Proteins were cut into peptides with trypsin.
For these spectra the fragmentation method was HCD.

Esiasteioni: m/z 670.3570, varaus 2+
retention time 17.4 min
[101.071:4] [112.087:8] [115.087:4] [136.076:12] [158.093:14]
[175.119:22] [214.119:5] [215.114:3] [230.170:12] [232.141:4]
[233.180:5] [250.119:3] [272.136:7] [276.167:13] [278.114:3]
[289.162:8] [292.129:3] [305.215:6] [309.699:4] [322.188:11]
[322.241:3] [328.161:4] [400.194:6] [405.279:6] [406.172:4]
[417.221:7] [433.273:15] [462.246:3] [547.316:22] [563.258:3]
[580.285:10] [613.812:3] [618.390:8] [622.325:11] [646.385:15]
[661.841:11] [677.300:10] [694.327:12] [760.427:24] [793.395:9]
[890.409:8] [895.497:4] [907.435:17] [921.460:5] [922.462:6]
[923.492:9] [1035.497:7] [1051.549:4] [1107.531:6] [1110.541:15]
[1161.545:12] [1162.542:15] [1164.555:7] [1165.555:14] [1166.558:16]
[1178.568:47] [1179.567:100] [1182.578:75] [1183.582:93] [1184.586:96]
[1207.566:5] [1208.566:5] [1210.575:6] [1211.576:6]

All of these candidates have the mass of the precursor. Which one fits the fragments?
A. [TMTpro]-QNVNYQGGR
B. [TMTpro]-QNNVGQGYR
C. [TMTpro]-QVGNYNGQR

Option A: [TMTpro]-QNVNYQGGR. Compare the matched b and y ions: 14 for A, 7 for B and 3 for C.

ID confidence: confident
Identified fragments: [(760.427, "b4"), (547.316, "b2"), (175.119, "y1"), (907.435, "y8"), (646.385, "b3"), (433.273, "b1"), (158.093, "y1-NH3"), (694.327, "y6"), (136.076, "immonium Y"), (661.841, "p-NH3++"), (677.300, "y6-NH3"), (580.285, "y5"), (923.492, "b5"), (793.395, "y7"), (890.409, "y8-NH3"), (289.162, "y3"), (112.087, "immonium R-NH3"), (618.390, "a3"), (417.221, "y4"), (272.136, "y3-NH3"), (400.194, "y4-NH3"), (305.215, "whole tag"), (405.279, "a1"), (895.497, "a5"), (1051.549, "b6"), (101.071, "immonium Q"), (232.141, "y2"), (328.161, "int(NVN)"), (406.172, "int(NYQ)"), (215.114, "y2-NH3"), (563.258, "y5-NH3")]